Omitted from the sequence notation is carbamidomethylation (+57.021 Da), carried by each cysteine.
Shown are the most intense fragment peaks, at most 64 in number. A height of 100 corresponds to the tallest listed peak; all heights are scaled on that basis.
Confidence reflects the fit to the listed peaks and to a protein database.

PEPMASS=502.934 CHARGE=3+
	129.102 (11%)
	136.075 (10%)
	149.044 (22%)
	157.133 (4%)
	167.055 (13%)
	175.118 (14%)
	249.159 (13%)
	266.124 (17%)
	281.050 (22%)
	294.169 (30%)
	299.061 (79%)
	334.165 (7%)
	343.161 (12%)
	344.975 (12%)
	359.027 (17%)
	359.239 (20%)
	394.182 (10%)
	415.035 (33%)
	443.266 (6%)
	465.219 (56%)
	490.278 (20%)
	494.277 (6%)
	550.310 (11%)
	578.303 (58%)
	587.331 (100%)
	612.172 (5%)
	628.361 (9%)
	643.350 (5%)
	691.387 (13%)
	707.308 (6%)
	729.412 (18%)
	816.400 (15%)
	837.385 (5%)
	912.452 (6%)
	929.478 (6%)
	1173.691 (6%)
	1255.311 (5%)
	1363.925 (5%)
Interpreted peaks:
y1 175.118
b2 266.124
y5^2+ 294.169
internal LND 343.161
y3 359.239
b3 394.182
b4 465.219
y4 490.278
a5 550.310
b5 578.303
y5 587.331
b6 691.387
y7 816.400
y8-NH3 912.452
y8 929.478
Rank 1: HQQAILNDPMAIR (secure)
Modified residues: none
Calculated monoisotopic mass: 1505.7773 Da
Explained intensity: 55%
Bonds covered: 9 of 12
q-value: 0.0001
Residues whose order the peaks leave open: H1-Q2, N7-D8, A11-I12

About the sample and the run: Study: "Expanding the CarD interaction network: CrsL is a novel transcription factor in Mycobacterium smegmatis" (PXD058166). The sample derives from Mycolicibacterium smegmatis. The sample: material: cells; genotype: ApeB-FLAG; treatment: anhydrotetracycline induction; dose: 10 ng/mL anhydrotetracycline; time: stationary phase (24 h); medium: Middlebrook 7H9 with 0.2% glycerol and 0.05% Tween 80; extract: anti-FLAG immunoprecipitation eluate. Proteins were proteolysed with trypsin. Measured on Orbitrap Fusion Lumos (HCD).